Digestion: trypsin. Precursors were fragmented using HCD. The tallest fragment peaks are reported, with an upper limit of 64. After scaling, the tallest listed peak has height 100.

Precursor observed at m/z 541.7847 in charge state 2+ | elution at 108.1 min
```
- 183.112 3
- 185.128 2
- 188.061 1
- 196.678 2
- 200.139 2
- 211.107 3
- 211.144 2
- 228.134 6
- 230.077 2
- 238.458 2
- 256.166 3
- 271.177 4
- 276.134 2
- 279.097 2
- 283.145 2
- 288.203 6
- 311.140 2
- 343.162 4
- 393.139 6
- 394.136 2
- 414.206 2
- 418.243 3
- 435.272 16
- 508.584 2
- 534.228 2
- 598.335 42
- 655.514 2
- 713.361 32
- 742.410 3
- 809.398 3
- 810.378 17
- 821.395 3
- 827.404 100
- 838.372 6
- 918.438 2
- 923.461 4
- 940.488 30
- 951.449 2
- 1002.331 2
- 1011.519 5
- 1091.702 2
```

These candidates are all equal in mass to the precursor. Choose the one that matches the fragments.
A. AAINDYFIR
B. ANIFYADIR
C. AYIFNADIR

A.

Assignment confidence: almost certain
Peak assignments: 827.404 (y(6)); 598.335 (y(4)); 713.361 (y(5)); 940.488 (y(7)); 810.378 (y(6)-NH3); 435.272 (y(3)); 288.203 (y(2)); 393.139 (internal NDY); 228.134 (internal IN); 1011.519 (y(8)); 343.162 (internal IND); 271.177 (y(2)-NH3); 923.461 (y(7)-NH3); 418.243 (y(3)-NH3); 809.398 (y(6)-H2O); 256.166 (b(3)); 200.139 (internal IN-CO); 185.128 (internal AI); 279.097 (internal DY); 414.206 (y(6)^2); 230.077 (internal ND); 311.140 (internal YF); 283.145 (internal YF-CO)